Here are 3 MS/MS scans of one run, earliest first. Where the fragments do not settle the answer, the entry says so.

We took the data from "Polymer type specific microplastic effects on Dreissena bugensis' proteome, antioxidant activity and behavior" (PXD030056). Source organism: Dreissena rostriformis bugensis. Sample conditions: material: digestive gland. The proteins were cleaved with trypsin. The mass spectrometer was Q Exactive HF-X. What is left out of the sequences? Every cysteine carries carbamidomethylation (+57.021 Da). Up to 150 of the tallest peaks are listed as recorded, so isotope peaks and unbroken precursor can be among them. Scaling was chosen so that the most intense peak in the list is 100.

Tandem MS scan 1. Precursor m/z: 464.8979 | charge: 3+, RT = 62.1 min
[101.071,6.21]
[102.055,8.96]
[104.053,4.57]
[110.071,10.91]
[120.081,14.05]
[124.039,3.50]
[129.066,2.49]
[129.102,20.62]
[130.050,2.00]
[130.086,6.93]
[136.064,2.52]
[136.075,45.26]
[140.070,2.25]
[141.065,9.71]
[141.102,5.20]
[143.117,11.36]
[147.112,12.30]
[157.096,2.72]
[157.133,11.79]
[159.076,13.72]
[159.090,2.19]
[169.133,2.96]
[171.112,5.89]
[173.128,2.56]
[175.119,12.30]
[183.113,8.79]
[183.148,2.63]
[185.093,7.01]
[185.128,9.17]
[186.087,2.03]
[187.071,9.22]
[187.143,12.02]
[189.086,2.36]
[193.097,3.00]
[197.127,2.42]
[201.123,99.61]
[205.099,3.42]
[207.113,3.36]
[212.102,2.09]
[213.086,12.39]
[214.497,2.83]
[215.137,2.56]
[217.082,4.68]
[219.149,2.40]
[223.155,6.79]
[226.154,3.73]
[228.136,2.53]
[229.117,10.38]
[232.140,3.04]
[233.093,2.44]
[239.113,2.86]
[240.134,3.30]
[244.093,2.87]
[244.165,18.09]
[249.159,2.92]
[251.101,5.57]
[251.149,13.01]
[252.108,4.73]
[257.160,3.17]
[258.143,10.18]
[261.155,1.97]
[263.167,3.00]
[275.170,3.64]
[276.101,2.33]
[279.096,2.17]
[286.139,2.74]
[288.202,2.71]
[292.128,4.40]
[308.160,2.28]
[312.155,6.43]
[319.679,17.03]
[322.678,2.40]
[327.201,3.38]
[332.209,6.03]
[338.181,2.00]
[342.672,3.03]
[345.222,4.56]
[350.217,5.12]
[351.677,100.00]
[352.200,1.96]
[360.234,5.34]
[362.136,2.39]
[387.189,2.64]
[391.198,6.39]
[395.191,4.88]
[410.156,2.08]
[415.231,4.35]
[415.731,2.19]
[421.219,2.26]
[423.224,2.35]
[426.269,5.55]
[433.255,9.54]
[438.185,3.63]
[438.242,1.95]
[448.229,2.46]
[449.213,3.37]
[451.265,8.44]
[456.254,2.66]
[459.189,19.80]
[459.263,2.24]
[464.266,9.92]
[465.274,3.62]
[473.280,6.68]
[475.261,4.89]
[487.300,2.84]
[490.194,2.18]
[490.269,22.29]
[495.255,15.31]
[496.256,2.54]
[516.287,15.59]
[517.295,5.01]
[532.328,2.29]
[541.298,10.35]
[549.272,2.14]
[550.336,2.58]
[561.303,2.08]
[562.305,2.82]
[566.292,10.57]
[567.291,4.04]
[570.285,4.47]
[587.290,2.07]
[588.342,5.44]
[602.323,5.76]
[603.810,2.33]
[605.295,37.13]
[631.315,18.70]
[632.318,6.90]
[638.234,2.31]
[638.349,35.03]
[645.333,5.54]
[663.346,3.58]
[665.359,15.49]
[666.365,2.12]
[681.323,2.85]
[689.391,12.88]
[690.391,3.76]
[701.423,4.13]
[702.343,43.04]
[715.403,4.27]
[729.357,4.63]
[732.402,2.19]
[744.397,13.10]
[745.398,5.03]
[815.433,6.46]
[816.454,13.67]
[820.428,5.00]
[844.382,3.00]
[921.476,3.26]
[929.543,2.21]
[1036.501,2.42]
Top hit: GEGLDTMTLDGRK (confidence 0.90)
Peak identities:
147.11,y1
360.23,y3
475.26,y4
588.34,y5
689.39,y6
820.43,y7
921.48,y8
1036.50,y9
603.81,y11^2+
187.07,b2
244.09,b3
129.10,y1-H2O
130.09,y1-NH3
566.29,y10-H2O^2+
159.08,a2
102.06,imm. E
104.05,imm. M
690.39,y6 iso1

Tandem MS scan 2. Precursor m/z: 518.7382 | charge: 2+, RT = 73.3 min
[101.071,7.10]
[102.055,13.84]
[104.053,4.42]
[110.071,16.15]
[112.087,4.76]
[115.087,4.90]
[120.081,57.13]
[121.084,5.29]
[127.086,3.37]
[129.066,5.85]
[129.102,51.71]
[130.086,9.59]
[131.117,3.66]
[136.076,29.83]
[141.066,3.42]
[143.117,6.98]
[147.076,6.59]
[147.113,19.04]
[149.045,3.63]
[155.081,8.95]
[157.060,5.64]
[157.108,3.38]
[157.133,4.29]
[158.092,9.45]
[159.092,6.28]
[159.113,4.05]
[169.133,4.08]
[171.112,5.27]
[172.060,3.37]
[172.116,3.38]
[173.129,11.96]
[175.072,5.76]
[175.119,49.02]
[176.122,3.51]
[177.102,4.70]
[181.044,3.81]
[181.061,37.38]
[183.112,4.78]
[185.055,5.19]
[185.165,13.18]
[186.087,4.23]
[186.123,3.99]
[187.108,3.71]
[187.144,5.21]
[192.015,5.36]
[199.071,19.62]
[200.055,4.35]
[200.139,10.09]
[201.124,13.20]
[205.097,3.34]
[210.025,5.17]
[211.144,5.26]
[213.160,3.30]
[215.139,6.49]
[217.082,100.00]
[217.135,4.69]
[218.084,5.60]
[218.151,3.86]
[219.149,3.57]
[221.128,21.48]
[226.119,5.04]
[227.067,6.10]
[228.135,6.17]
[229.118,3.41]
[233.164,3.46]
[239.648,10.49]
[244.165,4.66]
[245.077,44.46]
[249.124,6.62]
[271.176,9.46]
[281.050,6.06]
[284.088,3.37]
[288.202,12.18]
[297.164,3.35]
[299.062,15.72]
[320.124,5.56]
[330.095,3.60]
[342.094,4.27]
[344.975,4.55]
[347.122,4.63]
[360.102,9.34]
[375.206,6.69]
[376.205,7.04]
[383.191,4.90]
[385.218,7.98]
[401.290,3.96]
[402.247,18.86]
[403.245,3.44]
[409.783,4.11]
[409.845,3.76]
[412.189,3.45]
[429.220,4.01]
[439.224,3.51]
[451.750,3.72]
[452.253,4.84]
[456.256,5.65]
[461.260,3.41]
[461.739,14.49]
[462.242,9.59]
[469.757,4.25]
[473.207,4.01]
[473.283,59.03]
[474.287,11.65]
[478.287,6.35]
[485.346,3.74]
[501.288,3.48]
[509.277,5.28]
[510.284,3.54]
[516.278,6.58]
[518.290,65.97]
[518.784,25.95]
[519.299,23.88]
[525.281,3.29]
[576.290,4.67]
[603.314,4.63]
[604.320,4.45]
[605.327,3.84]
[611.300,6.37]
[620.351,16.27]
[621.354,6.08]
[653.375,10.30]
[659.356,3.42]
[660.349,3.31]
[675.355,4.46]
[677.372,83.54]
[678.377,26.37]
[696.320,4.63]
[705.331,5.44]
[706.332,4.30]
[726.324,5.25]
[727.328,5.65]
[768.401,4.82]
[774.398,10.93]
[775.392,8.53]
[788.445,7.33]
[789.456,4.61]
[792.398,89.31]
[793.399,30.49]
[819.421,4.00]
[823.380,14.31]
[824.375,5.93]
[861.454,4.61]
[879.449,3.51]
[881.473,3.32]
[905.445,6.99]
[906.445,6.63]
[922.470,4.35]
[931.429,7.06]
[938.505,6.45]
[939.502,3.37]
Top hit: DEDGFANLR (confidence 0.99)
Peak identities:
175.12,y1
288.20,y2
402.25,y3
473.28,y4
620.35,y5
677.37,y6
792.40,y7
245.08,b2
360.10,b3
157.11,y1-H2O
158.09,y1-NH3
271.18,y2-NH3
385.22,y3-NH3
456.26,y4-NH3
660.35,y6-NH3
227.07,b2-H2O
342.09,b3-H2O
217.08,a2
177.10,internal GF-CO
186.09,internal AN
200.14,internal NL-CO
205.10,internal GF
228.14,internal NL
320.12,internal DGF
102.06,imm. E
112.09,imm. R-NH3
120.08,imm. F
121.08,imm. F iso1
176.12,y1 iso1
218.08,a2 iso1
474.29,y4 iso1
621.35,y5 iso1
678.38,y6 iso1
793.40,y7 iso1

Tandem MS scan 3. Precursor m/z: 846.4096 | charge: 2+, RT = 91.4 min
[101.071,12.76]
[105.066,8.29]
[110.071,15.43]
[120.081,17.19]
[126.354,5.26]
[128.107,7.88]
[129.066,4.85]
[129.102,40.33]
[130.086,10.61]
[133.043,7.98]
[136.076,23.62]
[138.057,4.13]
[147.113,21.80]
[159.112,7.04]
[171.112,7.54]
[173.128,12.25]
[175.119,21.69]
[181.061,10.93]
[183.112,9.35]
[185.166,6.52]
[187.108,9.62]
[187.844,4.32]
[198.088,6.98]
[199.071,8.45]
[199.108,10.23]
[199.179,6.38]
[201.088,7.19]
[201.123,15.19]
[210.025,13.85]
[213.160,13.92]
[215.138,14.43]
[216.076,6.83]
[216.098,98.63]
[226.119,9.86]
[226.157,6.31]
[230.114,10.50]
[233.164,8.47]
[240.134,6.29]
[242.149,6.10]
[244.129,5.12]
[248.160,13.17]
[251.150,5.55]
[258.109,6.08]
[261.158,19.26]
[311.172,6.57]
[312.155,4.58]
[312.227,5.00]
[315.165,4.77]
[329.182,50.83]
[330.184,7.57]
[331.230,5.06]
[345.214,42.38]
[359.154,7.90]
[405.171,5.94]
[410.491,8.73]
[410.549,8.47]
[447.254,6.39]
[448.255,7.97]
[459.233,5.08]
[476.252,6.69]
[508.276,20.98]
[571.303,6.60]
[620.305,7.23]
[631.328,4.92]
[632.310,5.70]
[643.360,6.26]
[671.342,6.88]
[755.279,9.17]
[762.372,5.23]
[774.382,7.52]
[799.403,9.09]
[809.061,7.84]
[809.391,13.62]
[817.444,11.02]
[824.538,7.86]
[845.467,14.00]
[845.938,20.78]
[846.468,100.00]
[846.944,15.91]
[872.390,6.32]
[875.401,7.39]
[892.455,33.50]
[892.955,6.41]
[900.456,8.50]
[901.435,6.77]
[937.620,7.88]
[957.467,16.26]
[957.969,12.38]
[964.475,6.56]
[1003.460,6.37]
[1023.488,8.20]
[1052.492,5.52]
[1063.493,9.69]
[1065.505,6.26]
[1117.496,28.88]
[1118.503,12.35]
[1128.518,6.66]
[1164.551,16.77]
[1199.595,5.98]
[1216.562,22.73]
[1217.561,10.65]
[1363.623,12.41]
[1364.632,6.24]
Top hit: none found